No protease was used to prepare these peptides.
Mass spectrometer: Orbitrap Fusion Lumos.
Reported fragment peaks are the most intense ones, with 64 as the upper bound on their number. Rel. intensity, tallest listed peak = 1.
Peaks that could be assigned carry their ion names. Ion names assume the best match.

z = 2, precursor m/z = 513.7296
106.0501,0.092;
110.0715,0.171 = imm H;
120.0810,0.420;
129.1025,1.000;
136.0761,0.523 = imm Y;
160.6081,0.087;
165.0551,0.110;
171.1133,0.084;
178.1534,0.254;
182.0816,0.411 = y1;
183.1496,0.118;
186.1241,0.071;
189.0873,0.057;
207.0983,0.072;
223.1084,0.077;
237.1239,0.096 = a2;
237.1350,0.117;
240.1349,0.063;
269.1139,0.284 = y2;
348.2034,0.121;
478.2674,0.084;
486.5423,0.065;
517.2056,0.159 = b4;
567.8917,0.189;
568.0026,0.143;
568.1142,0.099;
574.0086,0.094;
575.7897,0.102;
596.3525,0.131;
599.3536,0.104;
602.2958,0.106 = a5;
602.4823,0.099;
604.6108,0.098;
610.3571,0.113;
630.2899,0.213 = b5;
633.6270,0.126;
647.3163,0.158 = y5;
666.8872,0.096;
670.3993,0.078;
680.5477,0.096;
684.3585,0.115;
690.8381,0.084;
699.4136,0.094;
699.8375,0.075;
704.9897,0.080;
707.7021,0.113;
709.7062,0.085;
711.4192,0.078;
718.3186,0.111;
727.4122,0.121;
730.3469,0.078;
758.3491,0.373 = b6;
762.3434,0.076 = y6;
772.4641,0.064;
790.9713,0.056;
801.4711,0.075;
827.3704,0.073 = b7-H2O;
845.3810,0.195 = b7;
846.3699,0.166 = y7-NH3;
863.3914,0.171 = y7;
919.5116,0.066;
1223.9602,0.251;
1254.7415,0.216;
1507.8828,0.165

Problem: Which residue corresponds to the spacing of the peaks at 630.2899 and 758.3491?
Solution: Observed difference: 128.0592. Matching residue: glutamine (Q). Residue mass: 128.0586.

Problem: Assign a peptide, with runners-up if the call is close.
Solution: YTDHLQSY
Reliability: confident, 99%

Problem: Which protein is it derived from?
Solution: Exocyst complex component 1 (EXOC1, Q9NV70), residues 759 to 766.

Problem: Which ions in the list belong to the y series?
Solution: y1, y2, y5, y6 and y7.

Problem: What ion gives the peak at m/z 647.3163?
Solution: What appears at m/z 647.3163 is y5, namely the last 5 residues (HLQSY), charge 1+.

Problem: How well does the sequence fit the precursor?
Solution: The deviation from the calculated m/z of 513.7300 is -0.8 ppm.